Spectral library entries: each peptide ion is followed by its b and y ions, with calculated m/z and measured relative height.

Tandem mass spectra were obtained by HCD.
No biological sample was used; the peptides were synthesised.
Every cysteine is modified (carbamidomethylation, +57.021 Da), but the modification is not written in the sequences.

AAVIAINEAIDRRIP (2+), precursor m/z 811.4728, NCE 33
    116.0706 | 62 (y1)
    143.0815 | 59 (b2)
    229.1547 | 16 (y2)
    242.1499 | 589 (b3)
    355.2340 | 279 (b4)
    385.2558 | 95 (y3)
    420.7561 | 141 (y7^2)
    426.2711 | 479 (b5)
    485.2774 | 29 (y8^2)
    539.3552 | 139 (b6)
    541.3569 | 999 (y4)
    598.8409 | 40 (y10^2)
    634.3595 | 113 (y11^2)
    653.3981 | 39 (b7)
    690.9016 | 124 (y12^2)
    697.3992 | 564 (b13^2)
    740.4357 | 218 (y13^2)
    753.9412 | 221 (b14^2)
    775.9543 | 20 (y14^2)
    782.4407 | 105 (b8)
    840.5050 | 67 (y7)
    853.4778 | 65 (b9)
    966.5618 | 29 (b10)
    969.5476 | 26 (y8)
    1081.5887 | 67 (b11)
    1083.5906 | 46 (y9)
    1196.6746 | 38 (y10)
    1237.6899 | 26 (b12)
    1267.7117 | 46 (y11)

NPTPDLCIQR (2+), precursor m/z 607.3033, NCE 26
    175.1190 | 36 (y1)
    212.1030 | 357 (b2)
    303.1775 | 43 (y2)
    313.1506 | 152 (b3)
    402.7053 | 2 (y6^2)
    416.2616 | 31 (y3)
    451.2317 | 290 (y7^2)
    501.7555 | 213 (y8^2)
    525.2303 | 3 (b5)
    550.2819 | 144 (y9^2)
    576.2922 | 119 (y4)
    638.3144 | 3 (b6)
    689.3763 | 100 (y5)
    804.4033 | 51 (y6)
    901.4560 | 999 (y7)
    911.4291 | 3 (b8)
    1002.5037 | 124 (y8)
    1039.4877 | 2 (b9)
    1099.5564 | 11 (y9)

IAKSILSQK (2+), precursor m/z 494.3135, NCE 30
    147.1128 | 139 (y1)
    185.1284 | 212 (b2)
    275.1714 | 51 (y2)
    313.2234 | 41 (b3)
    362.2034 | 204 (y3)
    400.2554 | 76 (b4)
    402.2529 | 788 (y7^2)
    437.7715 | 581 (y8^2)
    475.2875 | 168 (y4)
    513.3395 | 63 (b5)
    588.3715 | 185 (y5)
    626.4236 | 56 (b6)
    675.4036 | 999 (y6)
    713.4556 | 30 (b7)
    803.4985 | 605 (y7)
    841.5142 | 38 (b8)
    874.5356 | 405 (y8)